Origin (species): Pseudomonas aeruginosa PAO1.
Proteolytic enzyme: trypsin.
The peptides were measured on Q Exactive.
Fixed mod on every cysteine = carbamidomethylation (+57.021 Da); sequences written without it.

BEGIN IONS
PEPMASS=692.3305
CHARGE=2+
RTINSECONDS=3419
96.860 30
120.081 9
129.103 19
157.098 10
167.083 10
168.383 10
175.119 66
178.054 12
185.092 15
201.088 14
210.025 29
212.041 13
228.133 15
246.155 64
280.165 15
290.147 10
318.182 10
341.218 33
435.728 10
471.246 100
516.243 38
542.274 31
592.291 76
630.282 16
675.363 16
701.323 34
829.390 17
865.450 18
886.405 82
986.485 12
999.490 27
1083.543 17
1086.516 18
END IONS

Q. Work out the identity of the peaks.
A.
175.119 y1
290.147 y2
516.243 y4
630.282 y5
701.323 y6
829.390 y7
886.405 y8
999.490 y9
1086.516 y10
592.291 y11++
201.088 b2
157.098 internal PS-CO
167.083 internal PS-H2O
185.092 internal PS

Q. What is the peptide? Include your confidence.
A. AEPSLGQANPEDR - 0.99

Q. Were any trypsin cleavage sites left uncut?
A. None present.

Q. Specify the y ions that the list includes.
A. y1, y2, y4, y5, y6, y7, y8, y9, y10 and y11.

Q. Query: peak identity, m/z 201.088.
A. For m/z 201.088, the assignment is b2: the first 2 residues (AE), charge 1+.

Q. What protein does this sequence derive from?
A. Glutamine--tRNA ligase (glnS, Q9I2U8), residues 508 to 520.